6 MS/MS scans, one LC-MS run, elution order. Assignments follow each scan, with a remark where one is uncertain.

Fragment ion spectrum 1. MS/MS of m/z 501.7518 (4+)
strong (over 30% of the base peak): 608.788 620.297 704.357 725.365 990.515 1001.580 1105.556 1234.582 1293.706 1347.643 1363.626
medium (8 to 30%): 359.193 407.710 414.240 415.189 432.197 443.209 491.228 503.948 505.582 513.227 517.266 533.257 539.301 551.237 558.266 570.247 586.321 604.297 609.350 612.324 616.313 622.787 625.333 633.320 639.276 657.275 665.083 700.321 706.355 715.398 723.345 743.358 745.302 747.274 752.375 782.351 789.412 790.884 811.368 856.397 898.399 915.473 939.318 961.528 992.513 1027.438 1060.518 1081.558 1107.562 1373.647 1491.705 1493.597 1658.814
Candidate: SPSGPSGSLEN[+0.9840]GTKADGKDAK - 55% / SPSGPSGSLENGTKADGKDAK as its M+1 isotope - 20%
The extra dalton could be deamidation or an isotope peak.
Interpreted peaks, assuming the first: 633.320 [y6]; 704.357 [y7]; 990.515 [y10]; 1105.556 [y11]; 1234.582 [y12]; 1347.643 [y13]; 1491.705 [y15]; 513.227 [b6]; 570.247 [b7]; 657.275 [b8]; 915.473 [y9-H2O]; 608.788 [y12-H2O^2+]; 1658.814 [y17-NH3]; 639.276 [b8-H2O]

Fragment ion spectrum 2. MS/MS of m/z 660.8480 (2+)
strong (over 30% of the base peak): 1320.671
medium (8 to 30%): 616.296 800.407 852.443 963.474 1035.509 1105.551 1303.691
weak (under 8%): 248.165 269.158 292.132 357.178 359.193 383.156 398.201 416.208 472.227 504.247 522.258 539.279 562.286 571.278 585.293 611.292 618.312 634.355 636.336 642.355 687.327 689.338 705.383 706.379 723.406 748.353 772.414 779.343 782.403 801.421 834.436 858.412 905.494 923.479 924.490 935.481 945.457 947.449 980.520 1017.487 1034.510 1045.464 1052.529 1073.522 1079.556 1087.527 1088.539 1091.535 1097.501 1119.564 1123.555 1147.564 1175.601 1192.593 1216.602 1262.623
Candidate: SKAEAEALYQT[-18.0106]K - 55% / S[-18.0106]KAEAEALYQTK - 15% / SKAE[-18.0106]AEALYQTK - 10%
The site of the modification is ambiguous.
Interpreted peaks, assuming the first: 634.355 [y5]; 705.383 [y6]; 834.436 [y7]; 1034.510 [y9]; 1105.551 [y10]; 416.208 [b4]; 616.296 [b6]; 687.327 [b7]; 800.407 [b8]; 963.474 [b9]; 1091.535 [b10]; 504.247 [y4-NH3]; 1017.487 [y9-NH3]; 1087.527 [y10-H2O]; 1088.539 [y10-NH3]; 1216.602 [y11-NH3]; 269.158 [b3-H2O]; 398.201 [b4-H2O]; 782.403 [b8-H2O]; 945.457 [b9-H2O]; 1073.522 [b10-H2O]; 772.414 [a8]; 935.481 [a9]; 1320.671 [precursor]

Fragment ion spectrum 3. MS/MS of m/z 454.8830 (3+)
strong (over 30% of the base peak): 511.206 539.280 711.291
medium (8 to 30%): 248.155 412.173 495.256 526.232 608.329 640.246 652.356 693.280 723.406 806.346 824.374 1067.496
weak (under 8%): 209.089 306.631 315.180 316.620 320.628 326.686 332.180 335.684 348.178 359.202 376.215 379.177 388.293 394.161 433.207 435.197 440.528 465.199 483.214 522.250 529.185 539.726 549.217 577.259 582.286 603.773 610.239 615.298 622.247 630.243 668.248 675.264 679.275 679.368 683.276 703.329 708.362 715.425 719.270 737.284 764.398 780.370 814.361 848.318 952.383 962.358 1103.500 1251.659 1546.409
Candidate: unidentified

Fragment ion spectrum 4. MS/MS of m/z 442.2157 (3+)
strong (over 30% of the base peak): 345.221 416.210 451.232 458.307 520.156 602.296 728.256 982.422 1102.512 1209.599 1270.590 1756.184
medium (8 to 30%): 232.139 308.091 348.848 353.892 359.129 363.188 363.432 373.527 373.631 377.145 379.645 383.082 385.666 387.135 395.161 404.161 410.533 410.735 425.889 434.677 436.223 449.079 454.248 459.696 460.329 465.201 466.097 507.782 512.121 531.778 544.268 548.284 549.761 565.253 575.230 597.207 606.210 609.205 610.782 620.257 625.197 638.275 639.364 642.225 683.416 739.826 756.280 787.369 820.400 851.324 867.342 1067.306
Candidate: NDEELNKLLGR with an aluminium ion in place of three protons (+23.958 Da) (unlocalised) - 90%
Interpreted peaks: 232.139 [y2]; 345.221 [y3]; 458.307 [y4]; 548.284 [y9^2+]; 383.082 [b3]; 512.121 [b4]; 625.197 [b5]; 867.342 [b7]; 683.416 [y6-NH3]; 597.207 [a5]; 436.223 [precursor-H2O^3+]

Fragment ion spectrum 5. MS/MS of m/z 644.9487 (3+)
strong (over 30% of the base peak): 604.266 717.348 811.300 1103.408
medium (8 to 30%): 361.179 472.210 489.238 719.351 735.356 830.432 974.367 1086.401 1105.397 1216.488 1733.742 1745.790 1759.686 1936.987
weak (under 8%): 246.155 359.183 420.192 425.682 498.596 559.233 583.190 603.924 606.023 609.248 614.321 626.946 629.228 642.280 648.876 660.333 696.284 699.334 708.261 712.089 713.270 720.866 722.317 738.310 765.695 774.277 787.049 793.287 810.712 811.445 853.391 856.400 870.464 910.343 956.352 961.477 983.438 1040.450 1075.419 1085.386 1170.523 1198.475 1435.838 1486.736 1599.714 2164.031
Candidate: AEDGSVIDYELIDQDAR plus an aluminium ion in place of three protons (+23.958 Da), site not determined - 90%
Species: Homo sapiens
Interpreted peaks: 246.155 [y2]; 361.179 [y3]; 489.238 [y4]; 604.266 [y5]; 717.348 [y6]; 830.432 [y7]; 583.190 [b6]; 811.300 [b8]; 974.367 [b9]; 1103.408 [b10]; 1216.488 [b11]; 472.210 [y4-NH3]; 699.334 [y6-H2O]; 793.287 [b8-H2O]; 956.352 [b9-H2O]; 1085.386 [b10-H2O]; 1198.475 [b11-H2O]

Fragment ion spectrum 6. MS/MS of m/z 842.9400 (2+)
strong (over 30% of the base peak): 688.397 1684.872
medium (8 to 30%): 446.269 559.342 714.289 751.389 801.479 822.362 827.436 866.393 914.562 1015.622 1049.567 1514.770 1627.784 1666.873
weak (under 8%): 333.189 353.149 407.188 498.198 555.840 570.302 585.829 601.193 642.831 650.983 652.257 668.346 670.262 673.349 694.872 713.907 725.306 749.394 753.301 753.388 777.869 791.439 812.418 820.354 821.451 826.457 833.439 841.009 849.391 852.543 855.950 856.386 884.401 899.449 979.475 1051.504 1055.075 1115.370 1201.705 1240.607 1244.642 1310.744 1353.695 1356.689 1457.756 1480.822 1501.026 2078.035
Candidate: GLGTD[-18.0106]EDTLIEILASR - 30% / GLGTDED[-18.0106]TLIEILASR - 30% / GLGTDE[-18.0106]DTLIEILASR - 20%
The site of the modification is ambiguous.
Species: Homo sapiens
Interpreted peaks, assuming the first: 333.189 [y3]; 446.269 [y4]; 688.397 [y6]; 801.479 [y7]; 914.562 [y8]; 1015.622 [y9]; 1356.689 [y12]; 1457.756 [y13]; 1514.770 [y14]; 670.262 [b7]; 884.401 [b9]; 652.257 [b7-H2O]; 753.301 [b8-H2O]; 866.393 [b9-H2O]; 979.475 [b10-H2O]; 1684.872 [precursor]

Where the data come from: Taxonomy: Homo sapiens. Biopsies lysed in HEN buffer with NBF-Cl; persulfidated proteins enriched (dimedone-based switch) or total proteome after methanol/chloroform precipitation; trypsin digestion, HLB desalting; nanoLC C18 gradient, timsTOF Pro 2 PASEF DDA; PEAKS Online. Conditions of this sample: material: esophageal biopsy. Enzyme used for proteolysis: trypsin. Acquired on timsTOF Pro 2.